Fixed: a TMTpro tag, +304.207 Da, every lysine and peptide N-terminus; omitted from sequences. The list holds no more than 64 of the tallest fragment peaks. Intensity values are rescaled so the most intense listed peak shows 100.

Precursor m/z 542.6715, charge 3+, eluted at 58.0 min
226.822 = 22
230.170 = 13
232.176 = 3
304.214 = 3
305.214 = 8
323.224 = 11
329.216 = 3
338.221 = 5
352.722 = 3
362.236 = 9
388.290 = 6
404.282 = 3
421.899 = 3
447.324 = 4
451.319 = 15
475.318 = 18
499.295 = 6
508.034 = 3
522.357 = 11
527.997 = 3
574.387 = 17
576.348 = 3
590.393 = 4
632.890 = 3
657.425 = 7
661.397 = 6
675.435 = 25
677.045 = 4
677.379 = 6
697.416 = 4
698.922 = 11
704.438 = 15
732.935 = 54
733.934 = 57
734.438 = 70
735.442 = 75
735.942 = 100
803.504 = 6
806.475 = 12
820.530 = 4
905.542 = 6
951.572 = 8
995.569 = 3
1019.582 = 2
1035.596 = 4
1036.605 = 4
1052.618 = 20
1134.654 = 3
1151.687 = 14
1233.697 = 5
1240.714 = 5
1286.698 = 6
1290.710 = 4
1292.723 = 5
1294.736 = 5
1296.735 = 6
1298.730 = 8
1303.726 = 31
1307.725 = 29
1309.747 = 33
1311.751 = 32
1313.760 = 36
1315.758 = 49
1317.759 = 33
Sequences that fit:
#1 GLVTMVNKR (0.99)
Theoretical neutral mass: 1624.9944 Da | Error: -1.0 ppm | Matched intensity: 20% | Cleavages seen: 7 of 8 | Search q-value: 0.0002 | Species: Bdellovibrio bacteriovorus | Precursor neutral mass: 1624.993 Da | Residues the ladder does not order: K8-R9
What each peak is:
ion	m/z
y2(2+)	304.214
y4	820.530
y5	951.572
y6	1052.618
y7	1151.687
y7(2+)	576.348
y8(2+)	632.890
b1	362.236
b2	475.318
b3	574.387
b4	675.435
b5	806.475
b6	905.542
b7	1019.582
y2-NH3	590.393
y3-NH3	704.438
y3-NH3(2+)	352.722
y4-NH3	803.504
y6-NH3	1035.596
y7-NH3	1134.654
b4-H2O	657.425
a2	447.324
cleaved tag	305.214
y6-NH3 isotope	1036.605

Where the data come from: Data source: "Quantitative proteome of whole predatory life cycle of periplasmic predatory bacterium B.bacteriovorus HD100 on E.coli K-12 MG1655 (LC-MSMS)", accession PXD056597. Sample species: Bdellovibrio bacteriovorus HD100. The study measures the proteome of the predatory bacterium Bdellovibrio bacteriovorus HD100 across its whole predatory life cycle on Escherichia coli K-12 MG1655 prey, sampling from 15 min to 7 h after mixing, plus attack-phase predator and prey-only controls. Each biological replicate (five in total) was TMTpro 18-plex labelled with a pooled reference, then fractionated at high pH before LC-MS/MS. Peptides were produced with trypsin as the protease. The mass spectrometer used for acquisition was Orbitrap Fusion Lumos.